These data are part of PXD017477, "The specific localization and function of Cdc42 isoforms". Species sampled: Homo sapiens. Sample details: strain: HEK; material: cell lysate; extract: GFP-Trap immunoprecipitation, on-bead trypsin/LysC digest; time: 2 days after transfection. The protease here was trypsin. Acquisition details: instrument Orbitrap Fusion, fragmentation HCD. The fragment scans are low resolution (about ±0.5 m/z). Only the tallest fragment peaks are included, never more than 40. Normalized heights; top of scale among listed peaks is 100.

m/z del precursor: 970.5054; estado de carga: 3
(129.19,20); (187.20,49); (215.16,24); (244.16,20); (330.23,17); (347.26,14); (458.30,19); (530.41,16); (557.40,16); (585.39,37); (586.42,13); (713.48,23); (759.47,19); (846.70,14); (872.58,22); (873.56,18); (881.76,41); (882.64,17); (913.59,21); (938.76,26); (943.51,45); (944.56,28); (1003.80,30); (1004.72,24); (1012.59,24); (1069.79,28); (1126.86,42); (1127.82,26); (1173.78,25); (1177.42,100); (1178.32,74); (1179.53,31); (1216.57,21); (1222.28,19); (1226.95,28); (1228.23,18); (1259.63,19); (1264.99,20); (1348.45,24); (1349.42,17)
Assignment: TLDQVTDMMIANSHNLIVTVKPANQR (confidence 0.90)
PTMs: none
Monoisotopic mass: 2908.4899 Da
Matched intensity: 49%
Backbone bonds with an ion: 11 of 25
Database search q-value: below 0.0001
Source protein: Partitioning defective 6 homolog gamma (PARD6G, Q9BYG4)
Residues: 228-253
Species: Homo sapiens
Neutral mass: 2908.494 Da
Stretches of unproven order: T1-L2, D7-M8, M9-I10, A11-I17, T19-V20, P22-R26
Assignments:
* 187.20 = a2
* 215.16 = b2
* 330.23 = b3
* 458.30 = b4
* 557.40 = b5
* 585.39 = y5
* 586.42 = y5 isotope
* 713.48 = y6
* 872.58 = y16-H2O++
* 881.76 = y16++
* 913.59 = y8
* 1003.80 = y18++
* 1012.59 = y9
* 1126.86 = y20++
* 1177.42 = y21++
* 1226.95 = y22++
* 1348.45 = y24++